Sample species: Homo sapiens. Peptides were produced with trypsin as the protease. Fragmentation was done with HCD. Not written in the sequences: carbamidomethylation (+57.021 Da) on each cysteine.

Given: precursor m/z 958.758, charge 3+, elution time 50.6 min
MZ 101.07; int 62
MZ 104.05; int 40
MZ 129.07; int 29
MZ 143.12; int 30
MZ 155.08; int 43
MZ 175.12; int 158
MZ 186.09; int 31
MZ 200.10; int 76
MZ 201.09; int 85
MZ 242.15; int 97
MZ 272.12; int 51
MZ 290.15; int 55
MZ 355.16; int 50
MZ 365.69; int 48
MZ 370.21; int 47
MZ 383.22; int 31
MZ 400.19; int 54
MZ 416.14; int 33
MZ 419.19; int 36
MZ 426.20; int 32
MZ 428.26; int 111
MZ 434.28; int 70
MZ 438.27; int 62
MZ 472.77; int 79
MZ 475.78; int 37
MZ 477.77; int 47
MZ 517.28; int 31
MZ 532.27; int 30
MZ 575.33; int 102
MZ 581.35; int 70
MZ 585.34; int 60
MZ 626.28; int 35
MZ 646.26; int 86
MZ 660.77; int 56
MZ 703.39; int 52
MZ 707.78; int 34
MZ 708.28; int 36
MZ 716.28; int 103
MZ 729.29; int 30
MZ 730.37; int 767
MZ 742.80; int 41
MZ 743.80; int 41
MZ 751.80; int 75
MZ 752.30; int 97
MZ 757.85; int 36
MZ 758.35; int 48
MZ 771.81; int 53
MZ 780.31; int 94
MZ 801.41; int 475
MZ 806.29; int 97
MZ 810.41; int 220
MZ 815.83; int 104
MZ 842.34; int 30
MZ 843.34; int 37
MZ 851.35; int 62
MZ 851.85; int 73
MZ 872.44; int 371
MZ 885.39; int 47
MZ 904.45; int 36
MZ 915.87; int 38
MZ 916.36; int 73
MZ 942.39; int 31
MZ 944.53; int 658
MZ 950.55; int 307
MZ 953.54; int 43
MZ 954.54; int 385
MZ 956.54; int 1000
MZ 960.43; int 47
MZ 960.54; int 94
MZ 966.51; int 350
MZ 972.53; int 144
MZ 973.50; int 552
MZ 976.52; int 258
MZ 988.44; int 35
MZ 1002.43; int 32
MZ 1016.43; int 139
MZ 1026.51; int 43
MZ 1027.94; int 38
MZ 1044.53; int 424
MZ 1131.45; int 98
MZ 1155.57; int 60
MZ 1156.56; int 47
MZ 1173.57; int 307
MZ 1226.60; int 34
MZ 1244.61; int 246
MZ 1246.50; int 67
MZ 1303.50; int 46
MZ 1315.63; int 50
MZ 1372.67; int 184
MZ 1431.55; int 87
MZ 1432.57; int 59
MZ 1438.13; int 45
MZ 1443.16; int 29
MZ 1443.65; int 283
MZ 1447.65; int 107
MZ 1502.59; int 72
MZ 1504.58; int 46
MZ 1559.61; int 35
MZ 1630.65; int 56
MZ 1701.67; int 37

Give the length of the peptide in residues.
Peptide length = 27 residues.

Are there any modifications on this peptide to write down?
No, none.

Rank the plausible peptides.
{"MDDQRCPLDDGQAGAAEATAAPTLEDR": 0.99}

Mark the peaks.
101.07 is imm(Q) | 104.05 is imm(M) | 129.07 is AG internal | 175.12 is y1 | 186.09 is GQ internal | 200.10 is QA internal | 201.09 is AE internal | 272.12 is AAE internal | 290.15 is y2 | 365.69 is y6++ | 416.14 is DDGQ internal | 419.19 is y3 | 532.27 is y4 | 626.28 is PLDDGQ internal | 646.26 is b5 | 716.28 is b12++ | 730.37 is y6 | 742.80 is b13-H2O++ | 751.80 is b13++ | 752.30 is b13++ iso1 | 771.81 is b14-NH3++ | 780.31 is b14++ | 801.41 is y7 | 806.29 is b6 | 815.83 is b15++ | 842.34 is b16-H2O++ | 851.35 is b16++ | 851.85 is b16++ iso1 | 872.44 is y8 | 915.87 is b17++ | 916.36 is b17++ iso1 | 942.39 is b18-H2O++ | 973.50 is y9 | 1016.43 is b8 | 1044.53 is y10 | 1131.45 is b9 | 1155.57 is y11-H2O | 1156.56 is y11-NH3 | 1173.57 is y11 | 1226.60 is y12-H2O | 1244.61 is y12 | 1303.50 is b11 | 1372.67 is y14 | 1431.55 is b12 | 1502.59 is b13 | 1559.61 is b14 | 1630.65 is b15

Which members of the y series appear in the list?
y1, y2, y3, y4, y6, y7, y8, y9, y10, y11, y12 and y14.